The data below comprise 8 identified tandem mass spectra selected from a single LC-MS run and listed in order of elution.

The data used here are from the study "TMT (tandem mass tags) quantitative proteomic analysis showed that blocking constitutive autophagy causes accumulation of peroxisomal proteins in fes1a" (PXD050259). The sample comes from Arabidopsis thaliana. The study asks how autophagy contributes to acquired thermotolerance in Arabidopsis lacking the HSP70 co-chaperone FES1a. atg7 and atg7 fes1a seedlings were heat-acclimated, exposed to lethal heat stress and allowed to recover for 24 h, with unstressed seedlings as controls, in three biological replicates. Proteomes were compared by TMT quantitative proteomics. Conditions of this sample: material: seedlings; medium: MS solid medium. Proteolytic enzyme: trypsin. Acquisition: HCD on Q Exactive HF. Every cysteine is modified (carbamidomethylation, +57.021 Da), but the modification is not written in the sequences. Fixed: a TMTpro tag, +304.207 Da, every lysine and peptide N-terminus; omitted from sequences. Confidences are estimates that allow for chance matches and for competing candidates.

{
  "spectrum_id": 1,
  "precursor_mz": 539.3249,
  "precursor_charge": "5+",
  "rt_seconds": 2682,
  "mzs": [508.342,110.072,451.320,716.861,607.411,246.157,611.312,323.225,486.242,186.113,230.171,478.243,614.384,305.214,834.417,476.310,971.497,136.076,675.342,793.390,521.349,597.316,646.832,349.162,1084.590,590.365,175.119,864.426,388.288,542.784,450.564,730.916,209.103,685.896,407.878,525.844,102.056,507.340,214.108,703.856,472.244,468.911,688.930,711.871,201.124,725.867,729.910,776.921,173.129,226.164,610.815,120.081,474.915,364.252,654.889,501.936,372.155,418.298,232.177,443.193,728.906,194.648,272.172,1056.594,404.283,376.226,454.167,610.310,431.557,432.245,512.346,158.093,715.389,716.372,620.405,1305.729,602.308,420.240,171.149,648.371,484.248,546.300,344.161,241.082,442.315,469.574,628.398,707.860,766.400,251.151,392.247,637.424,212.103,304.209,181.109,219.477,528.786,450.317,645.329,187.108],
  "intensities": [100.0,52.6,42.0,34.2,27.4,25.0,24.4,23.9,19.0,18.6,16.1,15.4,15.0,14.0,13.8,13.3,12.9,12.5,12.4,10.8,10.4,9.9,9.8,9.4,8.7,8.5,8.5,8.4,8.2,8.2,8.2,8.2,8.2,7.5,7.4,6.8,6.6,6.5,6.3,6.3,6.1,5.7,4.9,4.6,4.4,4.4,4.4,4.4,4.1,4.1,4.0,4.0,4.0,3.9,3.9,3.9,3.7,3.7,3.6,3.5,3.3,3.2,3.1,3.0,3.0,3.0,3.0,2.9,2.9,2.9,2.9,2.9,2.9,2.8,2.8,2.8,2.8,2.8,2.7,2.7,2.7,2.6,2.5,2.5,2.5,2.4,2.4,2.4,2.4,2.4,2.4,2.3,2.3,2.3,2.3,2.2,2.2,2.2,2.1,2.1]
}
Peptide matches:
  VKDVEEEDVGTKK (confidence 90%)
Calculated monoisotopic mass: 2691.5801 Da
Precursor neutral mass: 2691.588 Da
Fragment assignments:
102.056 immonium E
226.164 y1++
305.214 intact tag
404.283 b1
442.315 y2++
451.320 y1
476.310 b3++
512.346 y4-H2O++
521.349 y4++
525.844 b4++
590.365 b5++
628.398 y6++
654.889 b6++
776.921 b8++

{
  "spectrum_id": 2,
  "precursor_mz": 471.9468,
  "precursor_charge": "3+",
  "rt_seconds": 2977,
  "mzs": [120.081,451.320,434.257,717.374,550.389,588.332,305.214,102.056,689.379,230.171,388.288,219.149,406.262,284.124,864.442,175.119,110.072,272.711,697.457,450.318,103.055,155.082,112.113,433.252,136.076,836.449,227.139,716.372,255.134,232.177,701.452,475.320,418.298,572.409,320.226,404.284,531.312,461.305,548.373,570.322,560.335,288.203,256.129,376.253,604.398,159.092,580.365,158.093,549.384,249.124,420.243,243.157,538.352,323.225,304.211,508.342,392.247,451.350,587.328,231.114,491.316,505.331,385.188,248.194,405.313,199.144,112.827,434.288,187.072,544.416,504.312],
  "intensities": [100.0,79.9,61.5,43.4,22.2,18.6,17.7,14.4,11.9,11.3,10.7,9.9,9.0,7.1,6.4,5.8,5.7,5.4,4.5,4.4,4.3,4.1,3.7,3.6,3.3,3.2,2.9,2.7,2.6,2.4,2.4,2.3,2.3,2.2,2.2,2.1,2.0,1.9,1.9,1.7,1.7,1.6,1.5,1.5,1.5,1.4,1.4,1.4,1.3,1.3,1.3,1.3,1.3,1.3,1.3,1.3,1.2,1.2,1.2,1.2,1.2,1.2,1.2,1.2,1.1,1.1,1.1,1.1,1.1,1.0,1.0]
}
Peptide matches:
  EPGEFVK (confidence 99%)
Calculated monoisotopic mass: 1412.8161 Da
Precursor neutral mass: 1412.819 Da
Fragment assignments:
102.056 immonium E
120.081 immonium F
155.082 int(PG)
187.072 int(GE)
284.124 int(PGE)
305.214 intact tag
406.262 a1
434.257 b1
451.320 y1
531.312 b2
550.389 y2
560.335 a3
570.322 b3-H2O
588.332 b3
689.379 a4
697.457 y3
717.374 b4
836.449 a5
864.442 b5

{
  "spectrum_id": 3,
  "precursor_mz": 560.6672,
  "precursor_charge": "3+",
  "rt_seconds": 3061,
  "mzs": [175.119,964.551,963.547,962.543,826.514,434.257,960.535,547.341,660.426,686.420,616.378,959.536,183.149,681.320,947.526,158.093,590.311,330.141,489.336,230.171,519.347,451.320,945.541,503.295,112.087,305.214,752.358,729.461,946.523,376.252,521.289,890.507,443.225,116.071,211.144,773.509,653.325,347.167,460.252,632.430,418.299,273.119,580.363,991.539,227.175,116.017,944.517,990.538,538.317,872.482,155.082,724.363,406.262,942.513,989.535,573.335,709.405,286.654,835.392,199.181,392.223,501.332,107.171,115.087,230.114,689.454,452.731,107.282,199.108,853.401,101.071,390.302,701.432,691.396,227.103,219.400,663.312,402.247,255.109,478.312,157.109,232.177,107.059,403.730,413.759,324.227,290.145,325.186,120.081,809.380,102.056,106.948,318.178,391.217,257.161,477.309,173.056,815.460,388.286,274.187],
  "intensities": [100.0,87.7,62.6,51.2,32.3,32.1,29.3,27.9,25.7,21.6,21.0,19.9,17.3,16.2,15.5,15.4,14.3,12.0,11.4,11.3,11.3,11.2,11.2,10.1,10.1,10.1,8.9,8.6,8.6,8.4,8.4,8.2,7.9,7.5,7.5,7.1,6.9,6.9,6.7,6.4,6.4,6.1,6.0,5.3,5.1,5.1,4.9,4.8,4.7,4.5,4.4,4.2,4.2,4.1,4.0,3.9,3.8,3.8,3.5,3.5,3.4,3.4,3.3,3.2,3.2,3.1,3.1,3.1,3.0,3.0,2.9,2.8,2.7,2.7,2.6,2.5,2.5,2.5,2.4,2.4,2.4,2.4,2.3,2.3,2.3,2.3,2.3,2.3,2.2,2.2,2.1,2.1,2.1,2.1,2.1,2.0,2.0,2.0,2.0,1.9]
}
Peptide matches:
  ITIGQGPEEK (confidence 90%)
Calculated monoisotopic mass: 1678.9751 Da
Precursor neutral mass: 1678.980 Da
Fragment assignments:
101.071 immonium Q
102.056 immonium E
305.214 intact tag
390.302 a1
403.730 y4++
418.299 b1
451.320 y1
501.332 b2-H2O
519.347 b2
580.363 y2
632.430 b3
689.454 b4
691.396 y3-H2O
709.405 y3
991.539 y6
Further peaks fit a co-eluting peptide: ESCATPILTQVR (3+, m/z 560.31): y1 175.119, y2 274.187, y3 402.247, y4 503.295, b2 521.289, y5 616.378, b3 681.320, y6 729.461, b4 752.358, y7 826.514, b5 853.401

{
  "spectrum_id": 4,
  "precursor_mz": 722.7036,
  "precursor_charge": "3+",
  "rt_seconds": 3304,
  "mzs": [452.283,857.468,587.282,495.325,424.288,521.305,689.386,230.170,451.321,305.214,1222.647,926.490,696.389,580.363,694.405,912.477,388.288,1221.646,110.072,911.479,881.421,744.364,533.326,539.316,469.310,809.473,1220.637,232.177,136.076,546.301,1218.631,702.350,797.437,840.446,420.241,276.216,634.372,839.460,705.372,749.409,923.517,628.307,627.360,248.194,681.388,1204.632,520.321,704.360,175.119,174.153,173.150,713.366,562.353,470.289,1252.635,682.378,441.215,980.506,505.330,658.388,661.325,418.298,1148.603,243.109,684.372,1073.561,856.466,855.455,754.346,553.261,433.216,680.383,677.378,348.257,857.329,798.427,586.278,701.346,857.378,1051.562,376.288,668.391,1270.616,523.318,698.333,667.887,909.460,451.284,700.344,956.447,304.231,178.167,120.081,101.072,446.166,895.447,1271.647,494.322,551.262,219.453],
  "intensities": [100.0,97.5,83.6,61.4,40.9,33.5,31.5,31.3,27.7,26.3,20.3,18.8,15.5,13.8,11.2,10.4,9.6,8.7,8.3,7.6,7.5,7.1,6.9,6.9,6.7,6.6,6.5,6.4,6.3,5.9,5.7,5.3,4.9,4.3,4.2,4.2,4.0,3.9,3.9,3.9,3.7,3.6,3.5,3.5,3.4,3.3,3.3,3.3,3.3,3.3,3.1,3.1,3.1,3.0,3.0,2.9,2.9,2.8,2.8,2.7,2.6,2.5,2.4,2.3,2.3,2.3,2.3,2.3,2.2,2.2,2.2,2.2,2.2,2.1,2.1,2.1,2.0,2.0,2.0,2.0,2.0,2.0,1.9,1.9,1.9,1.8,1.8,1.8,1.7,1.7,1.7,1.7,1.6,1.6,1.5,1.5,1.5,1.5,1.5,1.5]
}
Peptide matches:
  DLYINQAVHM[+15.9949]DISGNR (confidence 90%)
Calculated monoisotopic mass: 2165.0860 Da
Precursor neutral mass: 2165.089 Da
Fragment assignments:
101.072 immonium Q
110.072 immonium H
136.076 immonium Y
175.119 y1
305.214 intact tag
420.241 b1
433.216 y4
505.330 a2
533.326 b2
546.301 y5
661.325 y6
668.391 a3
696.389 b3
744.364 y7-CH4SO
809.473 b4
881.421 y8-CH4SO
923.517 b5

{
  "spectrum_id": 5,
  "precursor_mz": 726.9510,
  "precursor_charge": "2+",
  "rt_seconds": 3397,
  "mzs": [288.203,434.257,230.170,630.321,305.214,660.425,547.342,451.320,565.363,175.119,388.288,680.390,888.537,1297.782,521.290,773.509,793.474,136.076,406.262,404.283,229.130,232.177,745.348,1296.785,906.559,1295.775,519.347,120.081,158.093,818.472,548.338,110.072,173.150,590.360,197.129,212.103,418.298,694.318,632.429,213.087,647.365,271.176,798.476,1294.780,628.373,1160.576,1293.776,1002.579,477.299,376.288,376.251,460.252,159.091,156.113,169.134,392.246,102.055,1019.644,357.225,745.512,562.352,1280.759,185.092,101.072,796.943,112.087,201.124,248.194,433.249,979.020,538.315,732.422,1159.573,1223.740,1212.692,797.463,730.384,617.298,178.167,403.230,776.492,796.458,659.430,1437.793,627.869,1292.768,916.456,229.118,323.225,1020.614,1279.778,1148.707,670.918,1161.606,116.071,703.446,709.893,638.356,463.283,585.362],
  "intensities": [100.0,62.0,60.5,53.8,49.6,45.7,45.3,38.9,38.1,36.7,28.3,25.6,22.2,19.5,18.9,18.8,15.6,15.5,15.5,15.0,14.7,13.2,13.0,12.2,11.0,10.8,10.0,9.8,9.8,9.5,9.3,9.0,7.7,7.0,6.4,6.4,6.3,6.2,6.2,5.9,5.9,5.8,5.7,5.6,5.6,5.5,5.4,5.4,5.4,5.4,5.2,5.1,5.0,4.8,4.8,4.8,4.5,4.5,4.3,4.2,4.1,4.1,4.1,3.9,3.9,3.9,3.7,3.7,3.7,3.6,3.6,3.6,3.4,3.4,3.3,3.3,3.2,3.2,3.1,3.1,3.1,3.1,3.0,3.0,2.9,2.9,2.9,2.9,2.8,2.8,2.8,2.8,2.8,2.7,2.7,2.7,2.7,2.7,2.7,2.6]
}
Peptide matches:
  EILIDNK (confidence 99%)
Calculated monoisotopic mass: 1451.8845 Da
Protein match: Nuclear transport factor 2 (NTF2) family protein (MUK11.15, Q9FMC7)
Precursor neutral mass: 1451.887 Da
Fragment assignments:
102.055 immonium E
305.214 intact tag
406.262 a1
434.257 b1
451.320 y1
519.347 a2
547.342 b2
548.338 y2-NH3
565.363 y2
632.429 a3
660.425 b3
680.390 y3
745.512 a4
773.509 b4
793.474 y4
888.537 b5
906.559 y5
1002.579 b6
1019.644 y6

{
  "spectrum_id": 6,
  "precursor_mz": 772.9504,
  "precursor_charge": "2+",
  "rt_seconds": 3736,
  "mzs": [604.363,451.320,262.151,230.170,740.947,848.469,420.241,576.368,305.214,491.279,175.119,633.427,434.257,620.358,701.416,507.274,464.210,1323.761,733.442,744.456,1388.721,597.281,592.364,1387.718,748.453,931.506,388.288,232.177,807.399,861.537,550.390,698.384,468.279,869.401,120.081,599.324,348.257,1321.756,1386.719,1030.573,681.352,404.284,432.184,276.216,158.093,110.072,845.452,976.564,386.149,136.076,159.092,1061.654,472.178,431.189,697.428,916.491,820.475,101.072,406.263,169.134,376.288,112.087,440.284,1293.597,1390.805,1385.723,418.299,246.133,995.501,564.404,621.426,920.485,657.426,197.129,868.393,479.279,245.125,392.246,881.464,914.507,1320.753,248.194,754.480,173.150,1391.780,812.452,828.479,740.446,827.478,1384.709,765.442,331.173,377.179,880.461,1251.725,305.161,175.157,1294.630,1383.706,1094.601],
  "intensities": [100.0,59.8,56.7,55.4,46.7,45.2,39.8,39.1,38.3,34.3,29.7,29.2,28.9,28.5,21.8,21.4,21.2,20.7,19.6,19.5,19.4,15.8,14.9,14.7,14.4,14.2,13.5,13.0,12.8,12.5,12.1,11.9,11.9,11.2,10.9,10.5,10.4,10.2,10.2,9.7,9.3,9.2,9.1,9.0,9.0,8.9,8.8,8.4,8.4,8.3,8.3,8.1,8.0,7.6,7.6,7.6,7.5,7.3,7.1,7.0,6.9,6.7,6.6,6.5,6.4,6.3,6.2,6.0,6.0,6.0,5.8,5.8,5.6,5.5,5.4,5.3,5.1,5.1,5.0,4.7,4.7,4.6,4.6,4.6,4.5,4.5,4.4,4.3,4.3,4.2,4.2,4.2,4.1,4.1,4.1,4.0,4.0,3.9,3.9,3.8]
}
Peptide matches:
  DSILDM[+15.9949]VK (confidence 99%)
Calculated monoisotopic mass: 1543.8777 Da
Precursor neutral mass: 1543.886 Da
Fragment assignments:
305.214 intact tag
392.246 a1
420.241 b1
451.320 y1
479.279 a2
507.274 b2
550.390 y2
592.364 a3
620.358 b3
633.427 y3-CH4SO
697.428 y3
733.442 b4
740.947 parent-CH4SO++
748.453 y4-CH4SO
812.452 y4
820.475 a5
848.469 b5
861.537 y5-CH4SO
931.506 b6-CH4SO
995.501 b6
1030.573 b7-CH4SO
1061.654 y7-CH4SO

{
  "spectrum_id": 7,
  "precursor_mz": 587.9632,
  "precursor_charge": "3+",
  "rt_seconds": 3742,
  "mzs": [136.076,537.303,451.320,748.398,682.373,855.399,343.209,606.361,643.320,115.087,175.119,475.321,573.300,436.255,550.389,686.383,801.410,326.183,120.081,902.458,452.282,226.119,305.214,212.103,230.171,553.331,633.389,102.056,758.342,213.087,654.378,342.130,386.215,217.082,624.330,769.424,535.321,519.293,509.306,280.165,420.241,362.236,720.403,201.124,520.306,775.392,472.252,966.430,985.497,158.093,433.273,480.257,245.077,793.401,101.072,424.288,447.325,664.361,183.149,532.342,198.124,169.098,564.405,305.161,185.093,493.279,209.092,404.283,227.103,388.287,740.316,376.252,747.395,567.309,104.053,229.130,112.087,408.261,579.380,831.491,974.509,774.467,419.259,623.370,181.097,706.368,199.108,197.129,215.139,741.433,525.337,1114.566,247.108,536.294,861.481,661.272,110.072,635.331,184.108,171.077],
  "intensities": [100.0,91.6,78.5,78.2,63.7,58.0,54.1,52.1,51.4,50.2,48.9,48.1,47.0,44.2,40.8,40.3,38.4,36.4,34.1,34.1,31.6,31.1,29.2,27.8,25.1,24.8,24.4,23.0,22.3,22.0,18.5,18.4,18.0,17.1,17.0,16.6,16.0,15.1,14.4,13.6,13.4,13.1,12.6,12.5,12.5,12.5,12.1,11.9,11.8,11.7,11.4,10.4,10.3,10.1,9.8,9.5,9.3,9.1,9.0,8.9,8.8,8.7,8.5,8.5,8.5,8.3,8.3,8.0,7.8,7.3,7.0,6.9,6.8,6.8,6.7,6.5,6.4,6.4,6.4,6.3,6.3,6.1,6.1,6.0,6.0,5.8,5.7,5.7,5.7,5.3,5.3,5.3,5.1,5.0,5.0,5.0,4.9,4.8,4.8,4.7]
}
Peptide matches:
  FTEPQPDYSAFR (confidence 99%)
Calculated monoisotopic mass: 1760.8694 Da
Precursor neutral mass: 1760.868 Da
Fragment assignments:
101.072 immonium Q
102.056 immonium E
112.087 immonium R-NH3
120.081 immonium F
136.076 immonium Y
158.093 y1-NH3
175.119 y1
305.161 y2-NH3
305.214 intact tag
424.288 a1
452.282 b1
480.257 y4
525.337 a2
535.321 b2-H2O
553.331 b2
643.320 y5
654.378 a3
664.361 b3-H2O
682.373 b3
758.342 y6
855.399 y7
966.430 y8-NH3

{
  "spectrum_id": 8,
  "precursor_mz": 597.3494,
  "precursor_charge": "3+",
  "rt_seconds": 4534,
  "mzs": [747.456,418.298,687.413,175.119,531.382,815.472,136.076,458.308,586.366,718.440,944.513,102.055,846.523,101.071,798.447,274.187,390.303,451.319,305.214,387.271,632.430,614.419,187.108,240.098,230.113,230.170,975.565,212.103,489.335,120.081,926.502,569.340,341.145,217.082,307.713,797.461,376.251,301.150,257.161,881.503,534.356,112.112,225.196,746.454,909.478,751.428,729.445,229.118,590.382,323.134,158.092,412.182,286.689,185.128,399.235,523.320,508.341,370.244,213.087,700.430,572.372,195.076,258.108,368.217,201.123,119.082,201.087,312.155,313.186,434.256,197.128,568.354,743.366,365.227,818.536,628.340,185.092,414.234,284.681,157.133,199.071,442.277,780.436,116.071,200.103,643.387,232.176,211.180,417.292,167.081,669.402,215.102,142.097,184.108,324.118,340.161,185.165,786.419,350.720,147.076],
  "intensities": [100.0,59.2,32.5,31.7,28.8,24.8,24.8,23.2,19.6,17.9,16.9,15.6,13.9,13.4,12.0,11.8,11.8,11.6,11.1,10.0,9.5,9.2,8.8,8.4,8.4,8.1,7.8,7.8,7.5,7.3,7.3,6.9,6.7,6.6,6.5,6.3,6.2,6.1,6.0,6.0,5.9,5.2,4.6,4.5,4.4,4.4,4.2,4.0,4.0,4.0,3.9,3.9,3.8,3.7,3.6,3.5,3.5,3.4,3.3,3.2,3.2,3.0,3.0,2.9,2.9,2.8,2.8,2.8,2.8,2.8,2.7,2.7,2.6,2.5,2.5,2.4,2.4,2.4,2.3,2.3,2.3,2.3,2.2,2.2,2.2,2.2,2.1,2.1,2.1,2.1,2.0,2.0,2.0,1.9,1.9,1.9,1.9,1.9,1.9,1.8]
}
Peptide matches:
  ILTDVEQTQALVR (confidence 99%)
Calculated monoisotopic mass: 1789.0270 Da
Precursor neutral mass: 1789.026 Da
Fragment assignments:
101.071 immonium Q
102.055 immonium E
157.133 int(AL-CO)
158.092 y1-NH3
175.119 y1
185.128 int(AL)
187.108 int(DV-CO)
199.071 int(TD-H2O)
200.103 int(QA)
201.123 int(VE-CO)
212.103 int(QT-H2O)
215.102 int(DV)
217.082 int(TD)
229.118 int(VE)
230.113 int(QT)
240.098 int(EQ-H2O)
257.161 y2-NH3
258.108 int(EQ)
274.187 y2
301.150 int(TQA)
305.214 intact tag
313.186 int(QAL)
370.244 y3-NH3
387.271 y3
390.303 a1
399.235 y7-H2O++
414.234 int(TQAL)
418.298 b1
458.308 y4
531.382 b2
569.340 y5-NH3
586.366 y5
614.419 b3-H2O
632.430 b3
669.402 y6-H2O
687.413 y6
729.445 b4-H2O
747.456 b4
797.461 y7-H2O
798.447 y7-NH3
815.472 y7
846.523 b5
926.502 y8-H2O
944.513 y8
975.565 b6